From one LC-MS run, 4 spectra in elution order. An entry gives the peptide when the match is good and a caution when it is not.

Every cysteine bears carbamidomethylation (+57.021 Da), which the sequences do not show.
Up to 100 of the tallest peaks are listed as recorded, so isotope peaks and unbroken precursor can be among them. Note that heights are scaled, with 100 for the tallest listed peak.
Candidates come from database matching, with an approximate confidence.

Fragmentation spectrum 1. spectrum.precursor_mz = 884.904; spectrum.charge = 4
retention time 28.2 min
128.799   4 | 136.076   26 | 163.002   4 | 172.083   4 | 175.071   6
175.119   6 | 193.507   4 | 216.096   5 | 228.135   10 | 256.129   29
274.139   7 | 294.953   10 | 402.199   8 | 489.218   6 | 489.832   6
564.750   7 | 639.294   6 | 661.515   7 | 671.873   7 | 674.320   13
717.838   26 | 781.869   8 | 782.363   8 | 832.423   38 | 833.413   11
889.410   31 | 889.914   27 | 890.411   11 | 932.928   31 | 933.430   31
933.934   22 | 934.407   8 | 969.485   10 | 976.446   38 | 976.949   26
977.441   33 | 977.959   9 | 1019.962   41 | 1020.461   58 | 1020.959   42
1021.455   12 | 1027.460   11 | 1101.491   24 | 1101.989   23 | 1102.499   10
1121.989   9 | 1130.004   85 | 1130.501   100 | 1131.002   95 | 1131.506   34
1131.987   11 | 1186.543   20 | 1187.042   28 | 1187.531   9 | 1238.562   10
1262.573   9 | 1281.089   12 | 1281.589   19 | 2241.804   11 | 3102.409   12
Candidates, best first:
* SSVQGSSQSQSTLGYSSSSQQSSQYHPSHQAHR selected as M+1, 0.80
Labelled peaks: 175.12: y1 +R, 832.42: y7, 969.49: y8 +H, 674.32: y11 2+ +SQY, 717.84: y12 2+ +S, 781.87: y13 2+ +Q, 889.41: y15 2+ +SQ, 932.93: y16 2+ +S, 1019.96: y18 2+ +SS, 1101.49: y19 2+ +Y, 1130.00: y20 2+ +G, 1186.54: y21 2+ +L, 175.07: b2 +SS, 274.14: b3 +V, 402.20: b4 +Q, 976.45: b10, 256.13: b3-H2O, 216.10: internal-SQ, 228.14: internal-VQ, 136.08: immonium Y, 889.91: y15 2+ M+1, 890.41: y15 2+ M+2, 933.43: y16 2+ M+1, 933.93: y16 2+ M+2, 977.44: b10 M+1, 1020.46: y18 2+ M+1, 1020.96: y18 2+ M+2, 1021.46: y18 2+ M+3, 1101.99: y19 2+ M+1, 1102.50: y19 2+ M+2, 1130.50: y20 2+ M+1, 1131.00: y20 2+ M+2, 1131.51: y20 2+ M+3, 1187.04: y21 2+ M+1

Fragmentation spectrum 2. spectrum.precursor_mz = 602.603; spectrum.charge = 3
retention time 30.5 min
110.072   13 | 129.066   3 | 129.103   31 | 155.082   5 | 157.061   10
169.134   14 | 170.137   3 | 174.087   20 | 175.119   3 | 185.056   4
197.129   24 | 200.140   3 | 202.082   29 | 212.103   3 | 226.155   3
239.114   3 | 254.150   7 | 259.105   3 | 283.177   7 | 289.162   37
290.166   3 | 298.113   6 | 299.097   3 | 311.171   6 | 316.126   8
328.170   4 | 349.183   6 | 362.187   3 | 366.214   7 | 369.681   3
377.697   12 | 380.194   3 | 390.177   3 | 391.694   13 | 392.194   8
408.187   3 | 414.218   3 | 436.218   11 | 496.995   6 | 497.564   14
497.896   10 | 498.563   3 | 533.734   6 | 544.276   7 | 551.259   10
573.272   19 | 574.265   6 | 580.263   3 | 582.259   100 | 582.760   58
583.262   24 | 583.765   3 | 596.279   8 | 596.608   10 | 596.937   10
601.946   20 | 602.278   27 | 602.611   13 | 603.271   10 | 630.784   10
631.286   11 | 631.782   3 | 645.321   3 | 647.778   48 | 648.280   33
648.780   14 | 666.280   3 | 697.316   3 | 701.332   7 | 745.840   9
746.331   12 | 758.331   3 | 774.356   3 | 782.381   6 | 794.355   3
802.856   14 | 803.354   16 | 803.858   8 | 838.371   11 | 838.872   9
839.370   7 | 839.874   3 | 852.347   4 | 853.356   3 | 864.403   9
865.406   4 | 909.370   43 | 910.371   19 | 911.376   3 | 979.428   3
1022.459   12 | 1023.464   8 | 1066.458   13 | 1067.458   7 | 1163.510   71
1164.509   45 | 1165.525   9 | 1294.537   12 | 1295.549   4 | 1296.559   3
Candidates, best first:
* NSGGPVMPSDYQHSSSR, 0.99
Modified residues: none; Calculated mass: 1804.7799 Da; Bond coverage: 14 of 16; Protein: Cyclin-dependent kinase 19 (CDK19, Q9BWU1)
Labelled peaks: 175.12: y1 +R, 349.18: y3 +SS, 436.22: y4 +S, 573.27: y5 +H, 701.33: y6 +Q, 864.40: y7 +Y, 979.43: y8 +D, 1066.46: y9 +S, 533.73: y9 2+, 1163.51: y10 +P, 582.26: y10 2+, 1294.54: y11 +M, 647.78: y11 2+, 697.32: y12 2+ +V, 745.84: y13 2+ +P, 774.36: y14 2+ +G, 802.86: y15 2+ +G, 202.08: b2 +NS, 259.11: b3 +G, 316.13: b4 +G, 794.36: y15-NH3 2+, 185.06: b2-NH3, 298.11: b4-H2O, 299.10: b4-NH3, 174.09: a2, 155.08: internal-GP, 169.13: internal-PV-CO, 197.13: internal-PV, 212.10: internal-GGP, 254.15: internal-GPV, 311.17: internal-GGPV, 328.17: internal-PVM, 110.07: immonium H, 170.14: internal-PV-CO M+1, 582.76: y10 2+ M+1, 583.26: y10 2+ M+2, 583.77: y10 2+ M+3, 648.28: y11 2+ M+1, 648.78: y11 2+ M+2, 803.35: y15 2+ M+1, 803.86: y15 2+ M+2, 865.41: y7 M+1, 1067.46: y9 M+1, 1164.51: y10 M+1, 1295.55: y11 M+1, 1296.56: y11 M+2

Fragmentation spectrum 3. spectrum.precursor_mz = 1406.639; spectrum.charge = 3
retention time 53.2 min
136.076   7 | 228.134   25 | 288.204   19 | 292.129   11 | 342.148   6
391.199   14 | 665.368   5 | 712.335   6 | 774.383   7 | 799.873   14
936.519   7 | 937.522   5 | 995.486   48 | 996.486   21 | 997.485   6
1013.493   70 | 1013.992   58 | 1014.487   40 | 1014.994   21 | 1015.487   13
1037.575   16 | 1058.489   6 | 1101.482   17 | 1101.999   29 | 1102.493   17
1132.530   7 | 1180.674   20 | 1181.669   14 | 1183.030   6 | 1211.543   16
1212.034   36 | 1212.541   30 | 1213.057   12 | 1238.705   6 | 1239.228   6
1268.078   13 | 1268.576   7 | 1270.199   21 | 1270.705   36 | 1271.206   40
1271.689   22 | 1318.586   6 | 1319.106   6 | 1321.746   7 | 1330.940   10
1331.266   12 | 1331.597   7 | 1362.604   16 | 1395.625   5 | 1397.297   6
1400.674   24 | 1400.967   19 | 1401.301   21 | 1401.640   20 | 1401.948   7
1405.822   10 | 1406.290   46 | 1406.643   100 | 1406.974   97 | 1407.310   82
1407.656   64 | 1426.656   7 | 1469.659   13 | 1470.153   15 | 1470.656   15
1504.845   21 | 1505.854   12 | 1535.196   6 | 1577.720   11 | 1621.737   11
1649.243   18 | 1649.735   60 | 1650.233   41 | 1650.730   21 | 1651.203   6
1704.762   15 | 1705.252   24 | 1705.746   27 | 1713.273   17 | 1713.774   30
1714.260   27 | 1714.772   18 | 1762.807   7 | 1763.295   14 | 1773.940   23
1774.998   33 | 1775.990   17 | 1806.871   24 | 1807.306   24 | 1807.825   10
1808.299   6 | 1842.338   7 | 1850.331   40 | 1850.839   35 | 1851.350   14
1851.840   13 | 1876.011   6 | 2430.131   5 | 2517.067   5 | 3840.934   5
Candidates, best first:
* LNYQSSVQGSSQSQSTLGYSSSSQQSSQYHPSHQAHRY selected as M+1, 0.85
Modified residues: none; Calculated mass: 4215.8867 Da; Bond coverage: 14 of 37; Protein: Cyclin-dependent kinase 19 (CDK19, Q9BWU1)
Labelled peaks: 995.49: y8, 1132.53: y9 +H, 712.34: y11 2+ +QY, 1101.48: y19 2+, 1183.03: y20 2+ +Y, 1211.54: y21 2+ +G, 1268.08: y22 2+ +L, 1318.59: y23 2+ +T, 1469.66: y26 2+ +SQS, 1649.24: y30 2+, 1713.27: y31 2+ +Q, 1762.81: y32 2+ +V, 228.13: b2 +LN, 391.20: b3 +Y, 1704.76: y31-NH3 2+, 774.38: b7-H2O, 1651.20: b31-H2O 2+, 136.08: immonium Y, 996.49: y8 M+1, 997.49: y8 M+2, 1268.58: y22 2+ M+1, 1470.15: y26 2+ M+1, 1470.66: y26 2+ M+2, 1649.74: y30 2+ M+1, 1650.23: y30 2+ M+2, 1650.73: y30 2+ M+3, 1705.25: y31-NH3 2+ M+1, 1705.75: y31-NH3 2+ M+2, 1713.77: y31 2+ M+1, 1763.30: y32 2+ M+1

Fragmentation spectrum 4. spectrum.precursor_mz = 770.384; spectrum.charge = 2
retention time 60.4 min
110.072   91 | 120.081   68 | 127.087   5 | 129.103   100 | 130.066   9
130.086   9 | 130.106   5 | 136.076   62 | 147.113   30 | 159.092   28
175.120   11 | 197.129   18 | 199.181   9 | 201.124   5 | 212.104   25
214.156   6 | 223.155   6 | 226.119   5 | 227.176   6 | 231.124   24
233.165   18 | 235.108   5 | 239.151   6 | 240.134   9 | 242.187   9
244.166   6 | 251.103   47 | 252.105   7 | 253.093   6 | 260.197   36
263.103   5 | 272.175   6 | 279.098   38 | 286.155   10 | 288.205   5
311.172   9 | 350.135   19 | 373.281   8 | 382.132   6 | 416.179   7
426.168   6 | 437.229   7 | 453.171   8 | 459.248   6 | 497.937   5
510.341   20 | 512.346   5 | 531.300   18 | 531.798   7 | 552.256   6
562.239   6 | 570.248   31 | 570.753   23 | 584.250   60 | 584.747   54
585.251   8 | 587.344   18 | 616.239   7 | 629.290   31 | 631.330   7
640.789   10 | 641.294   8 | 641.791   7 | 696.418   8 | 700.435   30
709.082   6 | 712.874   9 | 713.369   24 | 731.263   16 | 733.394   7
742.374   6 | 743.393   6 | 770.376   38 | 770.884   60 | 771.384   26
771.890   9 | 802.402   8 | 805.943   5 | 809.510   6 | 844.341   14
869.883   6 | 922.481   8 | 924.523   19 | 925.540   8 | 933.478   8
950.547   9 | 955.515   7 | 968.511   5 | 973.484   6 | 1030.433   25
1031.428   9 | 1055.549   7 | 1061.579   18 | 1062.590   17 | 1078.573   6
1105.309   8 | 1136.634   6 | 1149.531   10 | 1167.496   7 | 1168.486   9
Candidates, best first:
* DYAEHDLWHIIK, 0.99
Modified residues: none; Calculated mass: 1538.7518 Da; Bond coverage: 11 of 11
Labelled peaks: 147.11: y1 +K, 260.20: y2 +I, 373.28: y3 +I, 510.34: y4 +H, 696.42: y5 +W, 809.51: y6 +L, 924.52: y7 +D, 1061.58: y8 +H, 531.30: y8 2+, 631.33: y10 2+ +AE, 712.87: y11 2+ +Y, 279.10: b2 +DY, 350.14: b3 +A, 616.24: b5 +EH, 731.26: b6 +D, 844.34: b7 +L, 1030.43: b8 +W, 1167.50: b9 +H, 584.25: b9 2+, 640.79: b10 2+ +I, 129.10: y1-H2O, 130.09: y1-NH3, 242.19: y2-H2O, 251.10: a2, 199.18: internal-II-CO, 227.18: internal-II, 235.11: internal-YA, 253.09: internal-HD, 437.23: internal-LWH, 453.17: internal-AEHD, 552.26: internal-HDLW, 110.07: immonium H, 136.08: immonium Y, 159.09: immonium W, 130.11: y1-H2O M+1, 252.11: a2 M+1, 531.80: y8 2+ M+1, 584.75: b9 2+ M+1, 585.25: b9 2+ M+2, 641.29: b10 2+ M+1, 641.79: b10 2+ M+2, 1031.43: b8 M+1, 1062.59: y8 M+1

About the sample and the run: Derived from Homo sapiens. Note that fragmentation was by HCD.